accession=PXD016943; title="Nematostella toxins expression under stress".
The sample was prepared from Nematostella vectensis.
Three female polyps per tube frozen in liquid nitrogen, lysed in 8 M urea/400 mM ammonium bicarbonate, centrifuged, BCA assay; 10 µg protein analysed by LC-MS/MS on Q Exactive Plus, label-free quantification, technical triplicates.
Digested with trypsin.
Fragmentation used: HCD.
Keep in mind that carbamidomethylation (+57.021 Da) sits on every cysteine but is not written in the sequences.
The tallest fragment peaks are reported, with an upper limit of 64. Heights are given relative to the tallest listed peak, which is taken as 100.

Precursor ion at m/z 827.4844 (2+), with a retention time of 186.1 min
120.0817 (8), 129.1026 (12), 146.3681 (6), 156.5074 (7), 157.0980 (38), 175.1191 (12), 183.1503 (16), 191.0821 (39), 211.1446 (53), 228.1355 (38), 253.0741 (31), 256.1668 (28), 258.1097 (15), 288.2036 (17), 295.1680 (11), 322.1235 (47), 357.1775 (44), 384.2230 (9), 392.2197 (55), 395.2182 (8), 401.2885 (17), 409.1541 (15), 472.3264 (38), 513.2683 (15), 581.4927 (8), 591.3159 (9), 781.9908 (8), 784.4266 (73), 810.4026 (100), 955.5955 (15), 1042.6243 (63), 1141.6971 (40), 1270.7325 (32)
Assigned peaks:
175.1191	y1 +R
288.2036	y2 +L
401.2885	y3 +L
472.3264	y4 +A
955.5955	y8
1042.6243	y9 +S
1141.6971	y10 +V
1270.7325	y11 +E
157.0980	b1 +[+43.0058]-I
256.1668	b2 +V
384.2230	b3 +Q
513.2683	b4 +E
810.4026	b7-H2O
129.1026	a1
228.1355	internal VQ
258.1097	internal QE
357.1775	internal VQE
Best candidate: [+43.0058]-IVQEVSEQLIALLR 85%; alternatively anything else 15%
Intensity explained: 58%; Bonds covered: 10 of 13; Source protein: Vitellogenin (NEMVEDRAFT_v1g205229, A7S177); Position in protein: 859-872; Protein's organism: Nematostella vectensis; Neutral mass: 1652.954 Da